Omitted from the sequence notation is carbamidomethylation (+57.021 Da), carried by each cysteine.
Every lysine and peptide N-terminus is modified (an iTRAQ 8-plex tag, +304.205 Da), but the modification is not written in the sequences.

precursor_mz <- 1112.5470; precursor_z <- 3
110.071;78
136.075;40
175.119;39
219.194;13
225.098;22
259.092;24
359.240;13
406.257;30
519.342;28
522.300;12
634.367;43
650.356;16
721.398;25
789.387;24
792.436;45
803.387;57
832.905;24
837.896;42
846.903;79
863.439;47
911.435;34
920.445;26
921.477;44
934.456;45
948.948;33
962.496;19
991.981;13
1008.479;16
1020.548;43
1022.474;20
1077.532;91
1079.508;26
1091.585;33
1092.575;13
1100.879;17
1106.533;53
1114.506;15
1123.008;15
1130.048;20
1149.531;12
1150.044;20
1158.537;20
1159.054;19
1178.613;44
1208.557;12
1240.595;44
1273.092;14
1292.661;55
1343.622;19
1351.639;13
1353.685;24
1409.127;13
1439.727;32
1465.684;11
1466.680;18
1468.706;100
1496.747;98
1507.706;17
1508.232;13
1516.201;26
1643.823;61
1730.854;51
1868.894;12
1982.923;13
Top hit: TIDNDVDYIDHSFGFNSAVEAAQYAIR
Confidence: very strong, 99%
Explained intensity: 87%
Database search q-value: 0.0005
Species: Phaeodactylum tricornutum
Residues whose order the peaks leave open: N4-D5, A25-I26
Assignments: [(110.071, "immonium H"), (136.075, "immonium Y"), (175.119, "y1"), (225.098, "int(HS)"), (359.240, "y3"), (406.257, "b1"), (519.342, "b2"), (522.300, "y4"), (634.367, "b3"), (650.356, "y5"), (721.398, "y6"), (792.436, "y7"), (803.387, "b11++"), (837.896, "b12-H2O++"), (846.903, "b12++"), (863.439, "b5"), (911.435, "b13-H2O++"), (920.445, "b13++"), (921.477, "y8"), (934.456, "y17++"), (948.948, "b14++"), (962.496, "b6"), (991.981, "y18++"), (1020.548, "y9"), (1022.474, "b15++"), (1077.532, "b7"), (1079.508, "b16++"), (1091.585, "y10"), (1106.533, "precursor-H2O+++"), (1114.506, "b17-NH3++"), (1123.008, "b17++"), (1130.048, "y20++"), (1149.531, "b18-H2O++"), (1158.537, "b18++"), (1178.613, "y11"), (1240.595, "b8"), (1292.661, "y12"), (1343.622, "b22++"), (1351.639, "y24++"), (1353.685, "b9"), (1409.127, "y25++"), (1439.727, "y13"), (1465.684, "y26++"), (1468.706, "b10"), (1496.747, "y14"), (1516.201, "b25-NH3++"), (1643.823, "y15"), (1730.854, "y16"), (1982.923, "y18")]

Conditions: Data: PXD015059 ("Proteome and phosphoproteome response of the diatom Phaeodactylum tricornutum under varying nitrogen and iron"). Biological source: Phaeodactylum tricornutum. Trypsin digestion, iTRAQ 8-plex labelling, fractionation, IMAC phosphopeptide enrichment for phospho runs, LC-MS/MS on LTQ Orbitrap Velos or Velos Pro. Sample conditions: material: cells. Digested with trypsin. The peptides were measured on LTQ Orbitrap Velos.